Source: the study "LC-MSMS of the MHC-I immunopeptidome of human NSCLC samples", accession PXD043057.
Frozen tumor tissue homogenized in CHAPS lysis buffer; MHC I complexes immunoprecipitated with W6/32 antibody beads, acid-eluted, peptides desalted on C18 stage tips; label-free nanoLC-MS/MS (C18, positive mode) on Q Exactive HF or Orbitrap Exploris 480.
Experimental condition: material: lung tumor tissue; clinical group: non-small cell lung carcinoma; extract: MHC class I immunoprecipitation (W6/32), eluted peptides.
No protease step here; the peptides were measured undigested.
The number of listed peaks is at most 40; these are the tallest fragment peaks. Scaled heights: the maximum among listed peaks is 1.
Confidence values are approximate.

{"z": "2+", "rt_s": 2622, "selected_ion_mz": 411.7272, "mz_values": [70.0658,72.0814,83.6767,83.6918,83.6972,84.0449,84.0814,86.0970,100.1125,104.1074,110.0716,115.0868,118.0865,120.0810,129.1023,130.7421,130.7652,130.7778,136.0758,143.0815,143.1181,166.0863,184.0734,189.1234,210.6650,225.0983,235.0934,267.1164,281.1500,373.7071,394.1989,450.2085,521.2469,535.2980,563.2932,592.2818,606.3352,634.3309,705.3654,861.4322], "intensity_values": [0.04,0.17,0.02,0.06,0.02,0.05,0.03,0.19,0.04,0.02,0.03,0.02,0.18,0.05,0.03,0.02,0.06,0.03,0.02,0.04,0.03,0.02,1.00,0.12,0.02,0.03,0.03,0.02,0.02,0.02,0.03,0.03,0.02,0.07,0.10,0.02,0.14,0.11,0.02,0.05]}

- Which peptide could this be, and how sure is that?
  SHGPAIAAV
Chance of being right: 0.99
Could also be: none

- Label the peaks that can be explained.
  y1	118.0865
y2	189.1234
b2	225.0983
b5	450.2085
b6	563.2932
b7	634.3309
b8	705.3654
a6	535.2980
a7	606.3352
Imm-P	70.0658
Imm-V	72.0814
Imm-L/I	86.0970
Imm-H	110.0716

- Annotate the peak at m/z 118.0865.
  Identity of m/z 118.0865: y1 - the last residue (V), charge 1+.